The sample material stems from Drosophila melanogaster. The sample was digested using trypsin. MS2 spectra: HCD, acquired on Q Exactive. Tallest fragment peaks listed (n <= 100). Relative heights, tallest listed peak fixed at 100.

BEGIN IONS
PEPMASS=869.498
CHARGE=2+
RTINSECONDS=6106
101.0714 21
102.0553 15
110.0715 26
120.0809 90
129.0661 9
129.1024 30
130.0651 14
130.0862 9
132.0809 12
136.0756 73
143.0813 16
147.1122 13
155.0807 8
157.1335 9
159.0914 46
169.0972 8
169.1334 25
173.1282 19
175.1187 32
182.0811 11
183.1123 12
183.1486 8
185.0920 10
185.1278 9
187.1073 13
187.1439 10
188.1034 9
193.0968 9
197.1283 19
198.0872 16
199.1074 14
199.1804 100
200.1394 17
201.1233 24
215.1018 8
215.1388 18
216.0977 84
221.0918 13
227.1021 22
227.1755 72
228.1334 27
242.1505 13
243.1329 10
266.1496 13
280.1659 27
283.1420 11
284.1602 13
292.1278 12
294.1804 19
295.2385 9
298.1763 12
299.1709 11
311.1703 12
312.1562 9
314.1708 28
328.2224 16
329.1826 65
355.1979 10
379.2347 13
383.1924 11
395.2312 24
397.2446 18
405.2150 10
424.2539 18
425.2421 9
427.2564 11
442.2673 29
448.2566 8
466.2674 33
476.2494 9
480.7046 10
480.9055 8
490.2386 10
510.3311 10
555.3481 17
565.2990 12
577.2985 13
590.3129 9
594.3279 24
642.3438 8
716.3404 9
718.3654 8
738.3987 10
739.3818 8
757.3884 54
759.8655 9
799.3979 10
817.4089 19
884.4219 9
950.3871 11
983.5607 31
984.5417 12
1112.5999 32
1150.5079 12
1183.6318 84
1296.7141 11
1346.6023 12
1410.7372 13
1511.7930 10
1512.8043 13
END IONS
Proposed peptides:
- LITNIAEIIYQATFK | 90%
Explained intensity: 65% | Bond coverage: 12 of 14 | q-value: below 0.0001 | Protein match: Uncharacterized protein CG7065 (CG7065, Q7YZA2) | Taxon: Drosophila melanogaster | Precursor neutral mass: 1736.981 Da | Residues the ladder does not order: none
Fragment annotation:
101.0714	immonium Q
102.0553	immonium E
120.0809	immonium F
129.1024	y1-H2O
130.0862	y1-NH3
136.0756	immonium Y
147.1122	y1
157.1335	internal IA-CO
185.1278	internal IA
187.1439	internal IT-CO
188.1034	internal TN-CO
197.1283	internal IT-H2O
198.0872	internal TN-H2O
199.1804	a2
200.1394	internal NI-CO
215.1388	internal IT
216.0977	internal TN
227.1755	b2
228.1334	internal NI
243.1329	internal EI
292.1278	internal YQ
294.1804	y2
299.1709	internal NIA
311.1703	internal ITN-H2O
314.1708	internal IAE
328.2224	b3
329.1826	internal ITN
395.2312	y3
405.2150	internal IYQ
424.2539	b4-H2O
425.2421	b4-NH3
427.2564	internal IAEI
442.2673	b4
448.2566	y4-H2O
466.2674	y4
476.2494	internal IYQA
555.3481	b5
577.2985	y5-NH3
594.3279	y5
738.3987	b7-NH3
739.3818	y6-H2O
757.3884	y6
983.5607	y8
1112.5999	y9
1183.6318	y10
1296.7141	y11
1410.7372	y12
1511.7930	y13
1512.8043	y13 13C